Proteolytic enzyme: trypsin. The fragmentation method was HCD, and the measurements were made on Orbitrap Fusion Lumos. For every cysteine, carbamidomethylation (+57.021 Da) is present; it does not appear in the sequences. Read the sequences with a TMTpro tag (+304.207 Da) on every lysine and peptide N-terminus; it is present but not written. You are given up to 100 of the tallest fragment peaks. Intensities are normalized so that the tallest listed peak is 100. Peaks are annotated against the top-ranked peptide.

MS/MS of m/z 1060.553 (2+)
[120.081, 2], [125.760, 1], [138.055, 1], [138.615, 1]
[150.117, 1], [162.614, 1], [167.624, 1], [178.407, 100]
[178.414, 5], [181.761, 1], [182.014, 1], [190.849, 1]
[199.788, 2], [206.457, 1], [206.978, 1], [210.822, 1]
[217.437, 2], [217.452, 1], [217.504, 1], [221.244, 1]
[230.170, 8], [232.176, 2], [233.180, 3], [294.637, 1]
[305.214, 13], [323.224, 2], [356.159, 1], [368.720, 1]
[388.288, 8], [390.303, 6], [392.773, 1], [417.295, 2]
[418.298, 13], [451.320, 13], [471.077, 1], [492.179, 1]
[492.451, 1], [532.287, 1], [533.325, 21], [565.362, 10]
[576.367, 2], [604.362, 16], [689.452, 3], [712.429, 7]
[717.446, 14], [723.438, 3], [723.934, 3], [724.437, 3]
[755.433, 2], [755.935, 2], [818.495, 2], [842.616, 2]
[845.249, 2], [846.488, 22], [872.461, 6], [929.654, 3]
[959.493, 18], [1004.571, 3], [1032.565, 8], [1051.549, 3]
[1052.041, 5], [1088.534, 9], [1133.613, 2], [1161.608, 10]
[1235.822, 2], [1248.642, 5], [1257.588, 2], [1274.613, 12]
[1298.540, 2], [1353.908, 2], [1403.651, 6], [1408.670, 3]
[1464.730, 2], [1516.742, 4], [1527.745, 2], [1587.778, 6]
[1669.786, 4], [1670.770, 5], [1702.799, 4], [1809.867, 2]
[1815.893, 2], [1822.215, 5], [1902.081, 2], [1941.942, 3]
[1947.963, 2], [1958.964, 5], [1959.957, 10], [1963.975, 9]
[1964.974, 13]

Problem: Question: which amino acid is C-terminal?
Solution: K, that is, lysine.

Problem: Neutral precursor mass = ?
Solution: By the relation M = (m/z − 1.00728) × 2, M is 2119.091 Da.

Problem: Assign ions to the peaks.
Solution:
mz,ion
451.320,y1 +K
565.362,y2 +N
712.429,y3 +F
872.461,y4 +C
959.493,y5 +S
1088.534,y6 +E
1274.613,y7 +W
1403.651,y8 +E
1516.742,y9 +L
1587.778,y10 +A
1702.799,y11 +D
418.298,b1 +L
533.325,b2 +D
604.362,b3 +A
717.446,b4 +L
846.488,b5 +E
1032.565,b6 +W
1161.608,b7 +E
1248.642,b8 +S
1408.670,b9 +C
1669.786,b11 +FN
1257.588,y7-NH3
390.303,a1
576.367,a3
689.452,a4
818.495,a5
1004.571,a6
1133.613,a7
1051.549,prec-H2O++
1052.041,prec-NH3++
120.081,immonium F
305.214,cleaved tag

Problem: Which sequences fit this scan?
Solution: LDALEWESCFNK (near certain)

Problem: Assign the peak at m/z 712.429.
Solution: At m/z 712.429: y3, corresponding to the last 3 residues (FNK), charge 1+.